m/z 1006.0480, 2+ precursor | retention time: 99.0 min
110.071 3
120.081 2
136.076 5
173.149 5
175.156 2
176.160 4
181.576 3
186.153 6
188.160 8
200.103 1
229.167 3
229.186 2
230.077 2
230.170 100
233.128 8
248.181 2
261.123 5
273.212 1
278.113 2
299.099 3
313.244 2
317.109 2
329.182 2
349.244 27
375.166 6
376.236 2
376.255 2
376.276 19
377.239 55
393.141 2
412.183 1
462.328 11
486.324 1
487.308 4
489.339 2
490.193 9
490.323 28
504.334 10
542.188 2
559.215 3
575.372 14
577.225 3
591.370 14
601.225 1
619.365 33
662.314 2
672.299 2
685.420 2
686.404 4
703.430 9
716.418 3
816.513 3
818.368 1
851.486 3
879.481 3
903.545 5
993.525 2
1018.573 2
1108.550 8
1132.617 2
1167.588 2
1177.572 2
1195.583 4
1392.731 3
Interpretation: [TMT6plex]-FLEPYNDSIQAQK[TMT6plex]
Assignment confidence: almost certain
Formula: C86[13C]8H145N19[15N]2O27; Monoisotopic mass: 2010.0828 Da; Matched intensity: 88%; Cleavages seen: 12 of 12; Taxon: Mus musculus; Measured neutral mass: 2010.081 Da
Annotated peaks: 120.08 [imm. F]; 136.08 [imm. Y]; 200.10 [int QA]; 230.08 [int ND]; 230.17 [intact tag]; 233.13 [int PY-CO]; 261.12 [int PY]; 278.11 [int YN]; 299.10 [int NDS-H2O]; 317.11 [int NDS]; 329.18 [int SIQ]; 349.24 [a1]; 375.17 [int PYN]; 376.28 [y1]; 377.24 [b1]; 393.14 [int YND]; 462.33 [a2]; 486.32 [y2-H2O]; 487.31 [y2-NH3]; 490.19 [int PYND]; 490.32 [b2]; 504.33 [y2]; 575.37 [y3]; 577.23 [int PYNDS]; 591.37 [a3]; 619.37 [b3]; 685.42 [y4-H2O]; 686.40 [y4-NH3]; 703.43 [y4]; 716.42 [b4]; 816.51 [y5]; 851.49 [a5]; 879.48 [b5]; 903.55 [y6]; 993.53 [b6]; 1018.57 [y7]; 1108.55 [b7]; 1132.62 [y8]; 1167.59 [a8]; 1177.57 [b8-H2O]; 1195.58 [b8]; 1392.73 [y10]

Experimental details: The sample was prepared from Mus musculus. Conditions of this sample: strain: C57BL/6J background; material: hippocampus; time: postnatal day 20; extract: total proteome (phospho-enrichment flow-through), high-pH reversed-phase fraction; tmt mix: 5 control and 5 Ndr1/2 double knockout hippocampi; fraction: high-pH fraction 4. Enzyme used for proteolysis: trypsin. Recorded with HCD fragmentation (instrument: Orbitrap Eclipse).